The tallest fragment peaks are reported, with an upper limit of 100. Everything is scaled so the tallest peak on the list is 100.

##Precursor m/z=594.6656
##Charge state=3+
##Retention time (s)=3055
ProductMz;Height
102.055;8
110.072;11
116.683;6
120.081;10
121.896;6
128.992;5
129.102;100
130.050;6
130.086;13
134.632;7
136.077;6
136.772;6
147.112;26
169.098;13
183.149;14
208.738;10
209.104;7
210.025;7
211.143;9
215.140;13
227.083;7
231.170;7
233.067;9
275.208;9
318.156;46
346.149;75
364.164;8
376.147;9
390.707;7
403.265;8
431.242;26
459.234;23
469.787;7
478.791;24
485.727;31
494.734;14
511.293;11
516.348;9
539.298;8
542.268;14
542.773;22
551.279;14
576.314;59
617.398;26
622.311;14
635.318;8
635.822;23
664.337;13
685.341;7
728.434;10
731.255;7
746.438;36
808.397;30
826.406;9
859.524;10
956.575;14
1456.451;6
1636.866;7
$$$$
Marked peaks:
- 102.055: E immonium
- 129.102: y1-H2O+
- 130.086: y1-NH3+
- 147.112: y1+
- 275.208: y2+
- 403.265: y3+
- 469.787: y8-H2O++
- 478.791: y8++
- 516.348: y4+
- 539.298: b4+
- 617.398: y5+
- 728.434: y6-H2O+
- 746.438: y6+
- 808.397: b7-H2O+
- 826.406: b7+
- 859.524: y7+
- 956.575: y8+
Candidates, best first:
* (pyro)-QWKIEGTPLETIQKK (near certain, 99%)
Chemical formula: C82H132N20O24 | Calculated monoisotopic mass: 1780.9723 Da | Intensity explained: 37% | Protein's organism: Homo sapiens | Neutral mass: 1780.975 Da | Residues the ladder does not order: Q1-I4, E5-T7

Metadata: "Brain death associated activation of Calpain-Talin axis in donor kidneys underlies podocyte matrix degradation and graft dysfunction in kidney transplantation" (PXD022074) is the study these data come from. The sample was obtained from Homo sapiens. Conditions of this sample: run type: fraction series; material: kidney cortex biopsy, pooled; fraction: gel slice 23. The protease here was trypsin. The data come from Q Exactive HF.